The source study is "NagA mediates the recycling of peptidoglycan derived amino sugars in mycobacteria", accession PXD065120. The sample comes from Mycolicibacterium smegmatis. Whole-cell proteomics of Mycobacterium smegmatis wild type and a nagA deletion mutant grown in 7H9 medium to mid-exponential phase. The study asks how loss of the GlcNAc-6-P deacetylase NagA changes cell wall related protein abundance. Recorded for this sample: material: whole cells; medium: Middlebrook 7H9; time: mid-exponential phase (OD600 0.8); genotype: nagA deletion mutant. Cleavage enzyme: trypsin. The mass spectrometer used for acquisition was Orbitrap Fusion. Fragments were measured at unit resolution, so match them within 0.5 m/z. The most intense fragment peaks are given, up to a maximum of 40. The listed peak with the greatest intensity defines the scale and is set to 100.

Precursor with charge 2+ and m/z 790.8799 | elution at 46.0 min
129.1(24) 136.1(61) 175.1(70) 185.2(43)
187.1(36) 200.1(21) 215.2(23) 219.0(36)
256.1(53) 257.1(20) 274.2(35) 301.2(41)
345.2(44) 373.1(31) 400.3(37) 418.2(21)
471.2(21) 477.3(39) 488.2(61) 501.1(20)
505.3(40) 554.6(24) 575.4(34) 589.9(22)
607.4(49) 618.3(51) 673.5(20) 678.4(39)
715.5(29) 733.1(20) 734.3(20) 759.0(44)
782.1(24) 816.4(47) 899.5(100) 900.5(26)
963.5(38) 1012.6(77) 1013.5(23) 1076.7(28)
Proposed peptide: GFYHLM[Oxidation]TNLPSER (confident)
Elemental formula: C70H105N19O21S
Theoretical neutral mass: 1579.7453 Da
Intensity explained: 40%
Bond coverage: 7 of 12
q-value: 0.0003
Protein: Acyl-[acyl-carrier-protein] dehydrogenase MbtN (MSMEI_5062, I7GDP0)
Protein positions: 232-244
Taxon: Mycolicibacterium smegmatis
Observed mass: 1579.745 Da
Stretches of unproven order: G1-Y3, N8-L9, P10-E12
Annotated peaks: {"175.1": "y1+", "136.1": "Imm-Y", "488.2": "y4+", "618.3": "b5+", "607.4": "y10++", "816.4": "y7+", "505.3": "b4+", "477.3": "a4+", "963.5": "y8+", "187.1": "b2-H2O+", "715.5": "y6+", "1076.7": "y9+", "782.1": "p-H2O++", "471.2": "y4-NH3+"}